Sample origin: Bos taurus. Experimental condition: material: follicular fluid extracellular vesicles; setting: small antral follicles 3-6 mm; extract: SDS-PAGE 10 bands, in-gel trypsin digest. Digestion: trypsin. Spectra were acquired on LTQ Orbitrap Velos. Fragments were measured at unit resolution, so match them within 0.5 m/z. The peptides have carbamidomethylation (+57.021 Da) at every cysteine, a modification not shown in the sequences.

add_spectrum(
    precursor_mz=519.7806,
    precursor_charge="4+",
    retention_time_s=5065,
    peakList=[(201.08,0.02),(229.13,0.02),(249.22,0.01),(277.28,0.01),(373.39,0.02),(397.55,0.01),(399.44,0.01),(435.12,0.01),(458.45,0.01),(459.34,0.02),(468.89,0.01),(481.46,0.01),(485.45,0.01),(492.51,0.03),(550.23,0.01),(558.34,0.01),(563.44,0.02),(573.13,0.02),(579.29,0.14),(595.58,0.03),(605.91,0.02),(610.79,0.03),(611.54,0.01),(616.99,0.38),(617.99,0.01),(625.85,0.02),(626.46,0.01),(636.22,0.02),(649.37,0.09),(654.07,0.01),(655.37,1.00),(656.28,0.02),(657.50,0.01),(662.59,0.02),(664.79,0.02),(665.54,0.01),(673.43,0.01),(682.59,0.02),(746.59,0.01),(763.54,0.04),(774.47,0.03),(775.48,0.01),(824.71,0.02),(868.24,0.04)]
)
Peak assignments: 774.47: y6, 625.85: y10^2+, 682.59: y11^2+ +I, 824.71: y14^2+ +GVK, 868.24: y15^2+ +S, 579.29: y15^3+, 655.37: y17^3+ +DI, 595.58: b11^2+, 616.99: y16^3+ or y10-18^2+, 649.37: y17-18^3+ or y17-17^3+, 775.48: y6 13C
Shortlist:
#1 IDISGVKIPEHLTDTYFK | 0.99
Theoretical neutral mass: 2075.0939 Da
Matched intensity: 77%
Stretches of unproven order: D2-I3, G5-K7, P9-H11, T13-K18